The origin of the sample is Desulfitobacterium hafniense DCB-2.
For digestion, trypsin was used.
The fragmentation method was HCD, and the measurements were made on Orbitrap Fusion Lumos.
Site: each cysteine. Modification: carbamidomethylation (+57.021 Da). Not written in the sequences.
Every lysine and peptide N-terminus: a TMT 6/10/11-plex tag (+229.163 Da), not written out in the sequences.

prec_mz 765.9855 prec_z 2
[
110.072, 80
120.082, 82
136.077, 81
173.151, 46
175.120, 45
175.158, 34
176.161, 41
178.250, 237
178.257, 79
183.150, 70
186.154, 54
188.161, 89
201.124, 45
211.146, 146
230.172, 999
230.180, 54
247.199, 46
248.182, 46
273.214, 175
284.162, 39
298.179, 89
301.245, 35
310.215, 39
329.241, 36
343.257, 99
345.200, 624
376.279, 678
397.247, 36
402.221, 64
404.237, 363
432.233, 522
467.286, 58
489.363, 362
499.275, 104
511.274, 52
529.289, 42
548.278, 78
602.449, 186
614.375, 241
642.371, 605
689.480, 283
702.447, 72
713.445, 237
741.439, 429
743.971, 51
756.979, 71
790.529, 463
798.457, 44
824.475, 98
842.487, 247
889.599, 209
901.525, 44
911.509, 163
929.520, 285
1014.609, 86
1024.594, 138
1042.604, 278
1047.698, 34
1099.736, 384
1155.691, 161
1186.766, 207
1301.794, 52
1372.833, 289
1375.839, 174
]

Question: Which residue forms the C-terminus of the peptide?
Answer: Lysine (K)

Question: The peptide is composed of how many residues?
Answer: Length: 10 residues.

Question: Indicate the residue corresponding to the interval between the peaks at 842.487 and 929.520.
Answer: Gap: 87.033 | Match: serine (S) | Residue mass: 87.032

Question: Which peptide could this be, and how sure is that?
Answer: DSPLVTSLLK
P(correct): 0.99

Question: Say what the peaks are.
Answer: 183.150 = int(PL-28) | 201.124 = int(VT) | 211.146 = int(PL) | 230.172 = tag ion | 298.179 = int(SPL) | 310.215 = int(PLV) | 345.200 = b1 | 376.279 = y1 | 397.247 = int(SPLV) | 404.237 = a2 | 432.233 = b2 | 489.363 = y2 | 511.274 = b3-18 | 529.289 = b3 | 602.449 = y3 | 614.375 = a4 | 642.371 = b4 | 689.480 = y4 | 713.445 = a5 | 741.439 = b5 | 756.979 = p-18^2 | 790.529 = y5 | 824.475 = b6-18 | 842.487 = b6 | 889.599 = y6 | 901.525 = a7 | 911.509 = b7-18 | 929.520 = b7 | 1014.609 = a8 | 1024.594 = b8-18 | 1042.604 = b8 | 1099.736 = y8 | 1155.691 = b9 | 1186.766 = y9

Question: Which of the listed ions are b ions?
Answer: b1, b2, b3, b4, b5, b6, b7, b8 and b9.

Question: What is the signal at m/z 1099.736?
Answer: At m/z 1099.736 the ion is y8, which denotes the last 8 residues (PLVTSLLK), charge 1+.

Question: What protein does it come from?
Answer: Dipeptidase (Dhaf_2770, B8FX75), residues 388 to 397.

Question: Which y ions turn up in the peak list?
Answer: y1, y2, y3, y4, y5, y6, y8 and y9.